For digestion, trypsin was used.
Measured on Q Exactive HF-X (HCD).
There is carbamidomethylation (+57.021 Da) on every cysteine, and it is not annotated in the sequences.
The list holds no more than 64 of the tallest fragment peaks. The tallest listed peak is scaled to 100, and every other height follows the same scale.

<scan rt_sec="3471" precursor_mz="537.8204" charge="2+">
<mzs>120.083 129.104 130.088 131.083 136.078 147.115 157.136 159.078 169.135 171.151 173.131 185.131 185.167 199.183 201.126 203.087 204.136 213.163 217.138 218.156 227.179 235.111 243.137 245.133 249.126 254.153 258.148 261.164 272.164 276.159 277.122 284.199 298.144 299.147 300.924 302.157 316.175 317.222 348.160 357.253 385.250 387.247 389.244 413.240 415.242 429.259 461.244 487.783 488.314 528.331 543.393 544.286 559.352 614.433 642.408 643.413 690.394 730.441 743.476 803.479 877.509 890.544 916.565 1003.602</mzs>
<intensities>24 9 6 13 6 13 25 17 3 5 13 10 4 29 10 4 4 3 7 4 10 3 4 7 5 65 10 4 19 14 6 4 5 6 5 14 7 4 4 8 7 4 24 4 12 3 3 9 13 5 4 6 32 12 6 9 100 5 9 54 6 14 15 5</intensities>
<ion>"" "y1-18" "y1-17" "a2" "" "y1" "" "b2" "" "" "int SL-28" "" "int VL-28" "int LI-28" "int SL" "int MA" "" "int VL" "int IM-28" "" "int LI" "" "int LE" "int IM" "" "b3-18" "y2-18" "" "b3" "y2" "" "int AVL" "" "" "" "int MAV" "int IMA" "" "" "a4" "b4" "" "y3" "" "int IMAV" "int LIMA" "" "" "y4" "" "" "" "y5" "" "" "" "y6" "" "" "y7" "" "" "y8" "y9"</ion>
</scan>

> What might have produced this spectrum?
1. ASLIMAVLEK (secure, 99%)
Looks chimeric with: ALFEAILVAK [z=2] - 185.131 = b2 | 317.222 = y3 | 461.244 = b4 | 543.393 = y5 | 614.433 = y6 | 743.476 = y7 | 890.544 = y8